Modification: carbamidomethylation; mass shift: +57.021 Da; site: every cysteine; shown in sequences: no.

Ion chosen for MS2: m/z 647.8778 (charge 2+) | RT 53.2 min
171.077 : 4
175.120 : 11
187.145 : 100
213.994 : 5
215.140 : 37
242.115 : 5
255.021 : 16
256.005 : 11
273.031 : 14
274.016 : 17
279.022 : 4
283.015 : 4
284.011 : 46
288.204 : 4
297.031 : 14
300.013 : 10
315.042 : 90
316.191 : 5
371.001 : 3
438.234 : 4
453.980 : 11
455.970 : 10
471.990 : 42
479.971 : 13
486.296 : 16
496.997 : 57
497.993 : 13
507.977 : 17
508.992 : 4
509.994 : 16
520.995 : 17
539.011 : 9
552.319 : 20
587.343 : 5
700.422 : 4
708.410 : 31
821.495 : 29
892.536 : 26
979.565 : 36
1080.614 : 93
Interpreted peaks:
- y1, 175.120
- y2, 288.204
- y5, 708.410
- y6, 821.495
- y7, 892.536
- y8, 979.565
- y9, 1080.614
- b2, 215.140
- b3, 316.191
- b6, 587.343
- a2, 187.145
Suggested sequence: TITSALKQ(+0.98)YLR 0.99
Molecular formula: C58H99N15O18
Intensity explained: 43%
Taxon: Homo sapiens

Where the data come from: The sample was taken from Homo sapiens. The peptides result from digestion with trypsin. The technique used to fragment the peptides was HCD.